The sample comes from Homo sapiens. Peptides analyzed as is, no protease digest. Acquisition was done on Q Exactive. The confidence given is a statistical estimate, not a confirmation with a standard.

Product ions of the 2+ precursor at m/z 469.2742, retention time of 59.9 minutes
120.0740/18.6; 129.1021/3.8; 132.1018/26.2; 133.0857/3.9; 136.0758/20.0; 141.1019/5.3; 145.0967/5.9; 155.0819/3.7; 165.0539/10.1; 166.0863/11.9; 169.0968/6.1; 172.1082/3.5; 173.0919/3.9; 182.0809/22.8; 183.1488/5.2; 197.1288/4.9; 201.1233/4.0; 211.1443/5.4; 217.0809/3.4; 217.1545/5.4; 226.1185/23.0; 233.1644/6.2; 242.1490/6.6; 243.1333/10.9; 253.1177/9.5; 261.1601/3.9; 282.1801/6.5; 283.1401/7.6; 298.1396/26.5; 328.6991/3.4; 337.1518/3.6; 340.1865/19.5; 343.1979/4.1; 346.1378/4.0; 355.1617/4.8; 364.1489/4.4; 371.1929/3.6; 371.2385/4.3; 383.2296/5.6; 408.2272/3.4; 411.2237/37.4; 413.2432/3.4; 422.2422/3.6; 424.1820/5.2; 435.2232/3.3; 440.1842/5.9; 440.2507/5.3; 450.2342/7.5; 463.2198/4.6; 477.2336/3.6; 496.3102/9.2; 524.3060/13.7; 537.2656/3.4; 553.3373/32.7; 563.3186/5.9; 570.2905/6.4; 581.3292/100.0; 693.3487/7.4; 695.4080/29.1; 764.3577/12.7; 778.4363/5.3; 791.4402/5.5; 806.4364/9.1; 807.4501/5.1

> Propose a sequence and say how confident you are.
LPAELGPQL (98%)

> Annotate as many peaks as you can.
y1+ = 132.1018, b2+ = 211.1443, b3+ = 282.1801, b4+ = 411.2237, b5+ = 524.3060, b6+ = 581.3292, b8+ = 806.4364, y2-H2O+ = 242.1490, y2-NH3+ = 243.1333, y3-NH3+ = 340.1865, b6-H2O+ = 563.3186, a2+ = 183.1488, a4+ = 383.2296, a5+ = 496.3102, a6+ = 553.3373, internal GPQ = 283.1401, internal PAE = 298.1396, internal AELG = 371.1929

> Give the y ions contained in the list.
y1.

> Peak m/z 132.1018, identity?
The peak at m/z 132.1018 is assigned to y1+, which represents the last residue (L), charge 1+.

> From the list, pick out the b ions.
b2, b3, b4, b5, b6 and b8.